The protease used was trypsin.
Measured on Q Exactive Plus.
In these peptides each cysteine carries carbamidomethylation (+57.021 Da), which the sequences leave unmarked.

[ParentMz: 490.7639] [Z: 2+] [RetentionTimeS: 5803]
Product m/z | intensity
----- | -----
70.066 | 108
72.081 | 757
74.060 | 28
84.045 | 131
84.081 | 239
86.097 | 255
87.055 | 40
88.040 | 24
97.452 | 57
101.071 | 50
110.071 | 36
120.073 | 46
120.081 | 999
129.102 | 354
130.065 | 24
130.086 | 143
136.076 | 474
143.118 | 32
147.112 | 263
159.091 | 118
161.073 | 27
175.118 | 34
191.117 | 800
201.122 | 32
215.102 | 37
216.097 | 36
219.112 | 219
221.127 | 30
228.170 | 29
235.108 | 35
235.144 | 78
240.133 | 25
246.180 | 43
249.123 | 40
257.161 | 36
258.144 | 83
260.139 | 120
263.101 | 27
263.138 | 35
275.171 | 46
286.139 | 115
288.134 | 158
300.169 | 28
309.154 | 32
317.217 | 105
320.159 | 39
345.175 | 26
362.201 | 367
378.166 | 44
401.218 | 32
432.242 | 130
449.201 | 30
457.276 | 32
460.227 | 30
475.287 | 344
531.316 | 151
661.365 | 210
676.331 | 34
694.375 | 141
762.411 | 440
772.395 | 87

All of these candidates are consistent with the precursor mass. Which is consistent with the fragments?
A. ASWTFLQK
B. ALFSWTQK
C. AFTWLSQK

AFTWLSQK, option C. b and y ions matched in the spectrum: 2 for A, 2 for B and 8 for C.

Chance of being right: 99%
Peaks accounted for: {"T immonium": 74.060, "Q-NH3 immonium": 84.045, "K-NH3 immonium": 84.081, "L/I immonium": 86.097, "Q immonium": 101.071, "F immonium": 120.081, "y1-H2O": 129.102, "y1-NH3": 130.086, "y1": 147.112, "W immonium": 159.091, "a2": 191.117, "internal-LS": 201.122, "internal-SQ": 216.097, "b2": 219.112, "internal-FT-CO": 221.127, "internal-FT": 249.123, "y2-H2O": 257.161, "y2-NH3": 258.144, "internal-TW-CO": 260.139, "y2": 275.171, "internal-TW": 288.134, "internal-WL": 300.169, "b3": 320.159, "y3-NH3": 345.175, "y3": 362.201, "internal-TWL": 401.218, "y4-H2O": 457.276, "y4": 475.287, "y5": 661.365, "y6": 762.411}